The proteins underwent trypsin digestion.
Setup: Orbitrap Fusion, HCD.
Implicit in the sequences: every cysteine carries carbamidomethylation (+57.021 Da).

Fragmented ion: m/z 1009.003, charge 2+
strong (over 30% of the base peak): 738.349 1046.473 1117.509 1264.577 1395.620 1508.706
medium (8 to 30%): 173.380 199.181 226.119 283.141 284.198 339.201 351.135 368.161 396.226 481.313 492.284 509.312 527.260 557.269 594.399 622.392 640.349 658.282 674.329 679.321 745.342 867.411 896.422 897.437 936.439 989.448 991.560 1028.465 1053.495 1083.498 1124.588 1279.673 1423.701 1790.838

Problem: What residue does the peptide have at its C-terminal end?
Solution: Tyrosine, symbol Y.

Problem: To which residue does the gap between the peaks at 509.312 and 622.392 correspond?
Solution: Taking the difference yields 113.080, in agreement with leucine or isoleucine (L/I), residue mass 113.084.

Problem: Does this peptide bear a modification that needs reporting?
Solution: No, none.

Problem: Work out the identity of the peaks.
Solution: {"199.18": "a2", "226.12": "internal PQ", "283.14": "internal GPQ", "284.20": "b3", "339.20": "internal PQL", "368.16": "y2", "396.23": "internal LGPQ", "481.31": "a5", "492.28": "b5-NH3", "509.31": "b5", "594.40": "a6", "622.39": "b6", "738.35": "y6", "867.41": "y16²⁺", "989.45": "y9", "1028.47": "y10-H2O", "1046.47": "y10", "1117.51": "y11", "1124.59": "b12-H2O", "1264.58": "y12", "1279.67": "b13", "1395.62": "y13", "1508.71": "y14", "1790.84": "y17"}

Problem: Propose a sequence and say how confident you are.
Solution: LLGPQLMFAGGGHPTTAWY, secure, 99%